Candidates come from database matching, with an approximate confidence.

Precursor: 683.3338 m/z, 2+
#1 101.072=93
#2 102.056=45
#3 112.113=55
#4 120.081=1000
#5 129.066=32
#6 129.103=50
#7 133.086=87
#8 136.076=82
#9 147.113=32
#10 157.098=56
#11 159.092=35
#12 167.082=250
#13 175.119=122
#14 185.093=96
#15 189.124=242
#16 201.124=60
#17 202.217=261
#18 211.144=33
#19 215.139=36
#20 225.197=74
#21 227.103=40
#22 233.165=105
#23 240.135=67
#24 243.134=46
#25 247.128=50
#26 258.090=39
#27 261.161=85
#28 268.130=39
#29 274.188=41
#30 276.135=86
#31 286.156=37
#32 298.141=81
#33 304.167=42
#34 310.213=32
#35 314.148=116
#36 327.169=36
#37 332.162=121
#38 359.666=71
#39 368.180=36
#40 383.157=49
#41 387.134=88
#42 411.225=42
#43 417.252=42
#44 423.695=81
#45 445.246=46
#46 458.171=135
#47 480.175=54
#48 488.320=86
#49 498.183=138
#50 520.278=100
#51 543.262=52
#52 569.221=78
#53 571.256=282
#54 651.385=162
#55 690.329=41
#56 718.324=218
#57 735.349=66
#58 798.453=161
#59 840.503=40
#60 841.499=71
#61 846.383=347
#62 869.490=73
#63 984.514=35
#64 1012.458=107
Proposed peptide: C[Carbamidomethyl]PEAIFQPSFLG - 0.50 or C[Carbamidomethyl]PEALFQPSFLG - 0.50
The I/L forms fit the peaks equally well.
Peaks accounted for (first sequence): 101.072 = imm Q, 102.056 = imm E, 120.081 = imm F, 189.124 = y2+, 258.090 = b2+, 298.141 = int PEA, 314.148 = int PSF-H2O, 332.162 = int PSF, 387.134 = b3+, 411.225 = int PEAI, 445.246 = int PSFL, 458.171 = b4+, 520.278 = y5+, 543.262 = a5+, 571.256 = b5+, 690.329 = a6+, 718.324 = b6+, 846.383 = b7+, 1012.458 = b9-H2O+

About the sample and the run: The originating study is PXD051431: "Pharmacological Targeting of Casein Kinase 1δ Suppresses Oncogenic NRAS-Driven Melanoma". Material from Homo sapiens was analysed. Sample details: strain: SK-MEL-103; material: cells; treatment: bait: FLAG-S-NRAS Q61R; extract: tandem affinity purification (anti-FLAG then S-protein). Proteins were subjected to digestion with trypsin. Acquisition: HCD on Q Exactive.